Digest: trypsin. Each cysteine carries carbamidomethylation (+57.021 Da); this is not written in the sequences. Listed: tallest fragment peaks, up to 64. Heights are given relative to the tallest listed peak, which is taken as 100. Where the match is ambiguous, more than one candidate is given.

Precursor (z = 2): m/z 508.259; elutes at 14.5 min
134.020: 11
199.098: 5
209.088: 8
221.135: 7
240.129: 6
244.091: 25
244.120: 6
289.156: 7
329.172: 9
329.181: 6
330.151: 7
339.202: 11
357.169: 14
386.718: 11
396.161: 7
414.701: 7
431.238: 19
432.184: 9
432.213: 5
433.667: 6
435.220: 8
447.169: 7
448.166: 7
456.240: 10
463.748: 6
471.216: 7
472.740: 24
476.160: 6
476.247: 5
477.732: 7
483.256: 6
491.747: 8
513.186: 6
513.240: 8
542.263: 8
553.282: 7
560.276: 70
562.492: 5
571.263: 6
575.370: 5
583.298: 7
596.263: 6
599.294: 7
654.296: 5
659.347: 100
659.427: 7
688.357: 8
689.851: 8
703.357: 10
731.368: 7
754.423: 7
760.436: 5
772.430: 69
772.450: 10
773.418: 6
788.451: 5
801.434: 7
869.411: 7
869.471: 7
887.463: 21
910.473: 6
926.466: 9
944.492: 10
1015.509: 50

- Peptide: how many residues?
  It contains 9 residues.

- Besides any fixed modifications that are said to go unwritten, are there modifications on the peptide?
  Modifications to report: none.

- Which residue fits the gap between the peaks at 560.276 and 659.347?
  Subtraction gives 99.071, which matches the residue mass of valine (V) (99.068).

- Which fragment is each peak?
  659.347 [y(5)], 560.276 [y(4)], 772.430 [y(6)], 1015.509 [precursor], 244.091 [b(3)], 472.740 [y(8) 2+], 887.463 [y(7)], 431.238 [y(3)], 357.169 [b(4)], 386.718 [y(6) 2+], 456.240 [b(5)], 926.466 [y(8)-H2O], 542.263 [y(4)-H2O], 513.240 [VEFH internal], 754.423 [y(6)-H2O], 869.411 [b(8)], 329.181 [a(4)]

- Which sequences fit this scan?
  AGDLVEFHK
How sure: secure

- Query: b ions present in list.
  b3, b4, b5 and b8.

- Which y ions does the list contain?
  y3, y4, y5, y6, y7 and y8.